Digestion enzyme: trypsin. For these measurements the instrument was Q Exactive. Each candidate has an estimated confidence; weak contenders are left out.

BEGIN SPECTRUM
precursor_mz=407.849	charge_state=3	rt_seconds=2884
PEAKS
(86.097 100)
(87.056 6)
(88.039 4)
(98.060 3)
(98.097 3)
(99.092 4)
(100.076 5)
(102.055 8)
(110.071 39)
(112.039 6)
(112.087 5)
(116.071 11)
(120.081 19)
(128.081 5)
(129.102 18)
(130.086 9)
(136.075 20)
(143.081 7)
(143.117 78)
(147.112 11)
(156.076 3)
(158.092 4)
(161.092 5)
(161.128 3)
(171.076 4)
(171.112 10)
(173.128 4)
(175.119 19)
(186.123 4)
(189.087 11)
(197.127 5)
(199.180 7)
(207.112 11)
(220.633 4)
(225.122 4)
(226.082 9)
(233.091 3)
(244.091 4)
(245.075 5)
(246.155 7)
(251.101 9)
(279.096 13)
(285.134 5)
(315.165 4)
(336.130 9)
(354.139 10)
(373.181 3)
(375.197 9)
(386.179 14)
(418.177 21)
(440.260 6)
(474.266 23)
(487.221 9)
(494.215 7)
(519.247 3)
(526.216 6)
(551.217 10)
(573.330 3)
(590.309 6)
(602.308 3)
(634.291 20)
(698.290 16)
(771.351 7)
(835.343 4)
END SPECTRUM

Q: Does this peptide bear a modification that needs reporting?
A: Yes, oxidation on M8.

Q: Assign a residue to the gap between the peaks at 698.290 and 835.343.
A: That is a gap of 137.053, so it matches histidine (H) (residue mass 137.059).

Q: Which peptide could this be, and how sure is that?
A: GLSEHFNM[Oxidation]DR
Confidence in the match: 0.99

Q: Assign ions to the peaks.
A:
86.097  imm. L/I
143.117  a2
110.071  imm. H
418.177  y6++
634.291  y5-CH4SO
175.119  y1
120.081  imm. F
698.290  y5
386.179  y6-CH4SO++
354.139  int(SEH)
171.112  b2
551.217  y4
487.221  y4-CH4SO
336.130  int(SEH-H2O)
102.055  imm. E
494.215  y8-CH4SO++
771.351  y6-CH4SO
526.216  y8++
87.056  imm. N
112.087  imm. R-NH3
285.134  int(HF)
88.039  imm. D
158.092  y1-NH3
835.343  y6
373.181  y3-CH4SO